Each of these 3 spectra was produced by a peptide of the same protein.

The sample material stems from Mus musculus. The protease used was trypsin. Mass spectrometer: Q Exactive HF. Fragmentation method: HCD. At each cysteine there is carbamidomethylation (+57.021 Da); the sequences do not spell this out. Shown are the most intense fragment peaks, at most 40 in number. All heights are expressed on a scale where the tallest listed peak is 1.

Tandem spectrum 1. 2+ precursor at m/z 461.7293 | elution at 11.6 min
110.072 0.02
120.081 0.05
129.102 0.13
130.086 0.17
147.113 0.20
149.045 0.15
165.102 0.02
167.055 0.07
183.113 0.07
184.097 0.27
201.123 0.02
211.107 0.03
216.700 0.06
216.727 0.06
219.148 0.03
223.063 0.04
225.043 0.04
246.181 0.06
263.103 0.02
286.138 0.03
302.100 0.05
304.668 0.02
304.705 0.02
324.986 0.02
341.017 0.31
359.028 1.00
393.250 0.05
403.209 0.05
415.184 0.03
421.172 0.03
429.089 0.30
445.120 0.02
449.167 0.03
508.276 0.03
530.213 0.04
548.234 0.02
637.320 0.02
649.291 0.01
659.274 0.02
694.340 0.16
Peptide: K[Succinyl]GEDFVK
Match confidence: 99%
Could also be: none in contention
Peak assignments: 120.081 [imm(F)], 129.102 [y1-H2O], 130.086 [y1-NH3], 147.113 [y1], 201.123 [a1], 246.181 [y2], 286.138 [b2], 302.100 [internal-GED], 393.250 [y3], 415.184 [b3], 449.167 [internal-GEDF], 508.276 [y4], 530.213 [b4], 637.320 [y5], 659.274 [b5-H2O], 694.340 [y6]

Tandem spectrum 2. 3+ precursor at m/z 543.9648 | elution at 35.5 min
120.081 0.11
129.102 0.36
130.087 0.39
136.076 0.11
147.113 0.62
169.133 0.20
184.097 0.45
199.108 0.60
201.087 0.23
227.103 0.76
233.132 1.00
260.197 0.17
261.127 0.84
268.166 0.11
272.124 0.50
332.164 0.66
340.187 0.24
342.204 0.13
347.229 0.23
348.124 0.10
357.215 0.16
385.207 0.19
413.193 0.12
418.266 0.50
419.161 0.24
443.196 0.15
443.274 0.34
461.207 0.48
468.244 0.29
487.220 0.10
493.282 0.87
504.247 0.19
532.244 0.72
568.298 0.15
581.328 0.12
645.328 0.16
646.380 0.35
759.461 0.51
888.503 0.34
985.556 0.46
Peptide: M[Oxidation]IAEAIPELK[Succinyl]ASIK
Match confidence: 99%
Could also be: none in contention
Peak assignments: 129.102 [y1-H2O], 130.087 [y1-NH3], 147.113 [y1], 199.108 [internal-PE-CO], 201.087 [internal-AE], 227.103 [internal-PE], 233.132 [a2], 260.197 [y2], 261.127 [b2], 268.166 [b3-CH4SO], 272.124 [internal-AEA], 332.164 [b3], 340.187 [internal-IPE], 342.204 [internal-LK[Succinyl]], 347.229 [y3], 385.207 [internal-IAEA], 418.266 [y4], 443.196 [b4-H2O], 461.207 [b4], 468.244 [b5-CH4SO], 493.282 [y8++], 504.247 [a5], 532.244 [b5], 568.298 [internal-PELK[Succinyl]], 581.328 [b6-CH4SO], 645.328 [b6], 646.380 [y5], 759.461 [y6], 888.503 [y7], 985.556 [y8]

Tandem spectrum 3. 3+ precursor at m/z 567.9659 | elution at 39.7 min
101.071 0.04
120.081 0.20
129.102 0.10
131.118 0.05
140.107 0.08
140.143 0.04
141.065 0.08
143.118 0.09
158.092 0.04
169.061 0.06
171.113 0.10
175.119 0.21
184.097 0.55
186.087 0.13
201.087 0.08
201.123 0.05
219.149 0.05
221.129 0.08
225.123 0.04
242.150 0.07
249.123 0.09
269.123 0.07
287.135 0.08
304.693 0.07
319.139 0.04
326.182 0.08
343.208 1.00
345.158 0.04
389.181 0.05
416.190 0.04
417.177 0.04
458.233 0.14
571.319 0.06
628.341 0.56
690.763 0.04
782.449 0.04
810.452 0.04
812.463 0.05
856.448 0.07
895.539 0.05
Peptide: ANTFVAELK[Succinyl]GLDPAR
Match confidence: 99%
Could also be: none in contention
Peak assignments: 120.081 [imm(F)], 143.118 [internal-VA-CO], 158.092 [a2], 169.061 [b2-NH3], 171.113 [internal-VA], 175.119 [y1], 186.087 [b2], 201.087 [internal-AE], 221.129 [internal-TF-CO], 249.123 [internal-TF], 269.123 [b3-H2O], 287.135 [b3], 326.182 [y3-NH3], 343.208 [y3], 416.190 [b4-H2O], 417.177 [b4-NH3], 458.233 [y4], 571.319 [y5], 628.341 [y6], 856.448 [y7]

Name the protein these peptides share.
Malate dehydrogenase, mitochondrial (Mdh2, P08249).

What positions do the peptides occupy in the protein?
ANTFVAELKGLDPAR (177-191), MIAEAIPELKASIK (315-328), KGEDFVK (329-335).

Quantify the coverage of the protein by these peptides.
11% (36 of 338 residues).